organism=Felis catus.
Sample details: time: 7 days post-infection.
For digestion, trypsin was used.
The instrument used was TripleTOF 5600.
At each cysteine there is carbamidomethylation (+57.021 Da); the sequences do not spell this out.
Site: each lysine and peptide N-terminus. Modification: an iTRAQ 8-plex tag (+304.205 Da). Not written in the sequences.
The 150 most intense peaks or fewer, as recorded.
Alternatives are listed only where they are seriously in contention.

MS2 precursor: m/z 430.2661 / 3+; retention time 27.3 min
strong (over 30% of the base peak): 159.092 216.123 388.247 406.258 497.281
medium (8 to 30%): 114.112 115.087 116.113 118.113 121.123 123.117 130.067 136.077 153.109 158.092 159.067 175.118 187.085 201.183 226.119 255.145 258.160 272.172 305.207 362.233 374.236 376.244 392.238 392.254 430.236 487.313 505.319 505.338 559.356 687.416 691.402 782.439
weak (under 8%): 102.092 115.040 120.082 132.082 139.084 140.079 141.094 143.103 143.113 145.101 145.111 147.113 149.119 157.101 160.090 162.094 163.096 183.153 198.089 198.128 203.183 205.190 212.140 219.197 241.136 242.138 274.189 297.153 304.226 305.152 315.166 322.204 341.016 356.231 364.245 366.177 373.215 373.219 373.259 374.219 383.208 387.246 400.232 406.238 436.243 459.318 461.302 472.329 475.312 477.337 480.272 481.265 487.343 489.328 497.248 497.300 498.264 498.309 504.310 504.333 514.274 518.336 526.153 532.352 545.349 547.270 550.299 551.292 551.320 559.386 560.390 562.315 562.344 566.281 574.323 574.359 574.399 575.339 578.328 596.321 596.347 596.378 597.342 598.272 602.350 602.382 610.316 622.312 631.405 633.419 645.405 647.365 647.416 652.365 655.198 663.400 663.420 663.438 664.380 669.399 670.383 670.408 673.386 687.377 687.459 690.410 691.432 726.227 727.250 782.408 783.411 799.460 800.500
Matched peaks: 175.118 -> y1+, 274.189 -> y2+, 373.259 -> y3+, 472.329 -> y4+, 559.356 -> y5+, 687.416 -> y6+, 800.500 -> y7+, 392.238 -> b1+, 602.382 -> b3+, 158.092 -> y1-NH3+, 356.231 -> y3-NH3+, 669.399 -> y6-H2O+, 670.383 -> y6-NH3+, 799.460 -> b5-H2O+, 364.245 -> a1+, 461.302 -> a2+, 114.112 -> reporter, 116.113 -> reporter, 118.113 -> reporter, 670.408 -> y6-H2O+ isotope
Call: SPLQSVVVR 90%
PTMs: only the fixed ones
Molecular formula: C50[13C]7H101N16[15N]O16
Calculated mass: 1287.7817 Da
Error: -4.1 ppm
Share of listed intensity explained: 15%
Backbone bonds with an ion: 8 of 8
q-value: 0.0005
Protein match: Thyroid hormone receptor associated protein 3 (THRAP3, A0ABI7YUA9)
Location: 254-262
Organism: Felis catus
Measured neutral mass: 1287.776 Da
Stretches of unproven order: none